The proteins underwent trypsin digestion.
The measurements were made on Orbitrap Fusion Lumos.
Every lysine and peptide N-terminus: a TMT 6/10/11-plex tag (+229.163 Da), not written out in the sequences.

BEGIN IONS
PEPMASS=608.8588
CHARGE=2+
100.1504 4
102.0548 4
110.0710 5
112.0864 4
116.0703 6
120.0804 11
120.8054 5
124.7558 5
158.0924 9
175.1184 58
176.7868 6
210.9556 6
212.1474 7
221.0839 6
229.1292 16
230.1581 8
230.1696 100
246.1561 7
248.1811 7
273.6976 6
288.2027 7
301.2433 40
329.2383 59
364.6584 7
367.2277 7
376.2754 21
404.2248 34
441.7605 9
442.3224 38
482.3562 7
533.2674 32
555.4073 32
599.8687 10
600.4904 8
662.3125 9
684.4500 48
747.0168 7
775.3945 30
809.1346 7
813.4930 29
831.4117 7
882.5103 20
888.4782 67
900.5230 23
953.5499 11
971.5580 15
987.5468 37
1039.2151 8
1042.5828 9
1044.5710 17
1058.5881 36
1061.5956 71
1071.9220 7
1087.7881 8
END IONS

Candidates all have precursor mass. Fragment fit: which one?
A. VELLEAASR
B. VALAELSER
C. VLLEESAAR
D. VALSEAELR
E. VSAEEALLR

C, i.e. VLLEESAAR.

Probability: 0.99
Labelled peaks: {"230.1696": "whole tag", "888.4782": "y8", "329.2383": "b1", "175.1184": "y1", "684.4500": "b4", "301.2433": "a1", "442.3224": "b2", "404.2248": "y4", "533.2674": "y5", "555.4073": "b3", "775.3945": "y7", "813.4930": "b5", "900.5230": "b6", "882.5103": "b6-H2O", "229.1292": "y2-NH3", "971.5580": "b7", "953.5499": "b7-H2O", "662.3125": "y6", "158.0924": "y1-NH3", "246.1561": "y2", "112.0864": "imm(R-NH3)", "102.0548": "imm(E)"}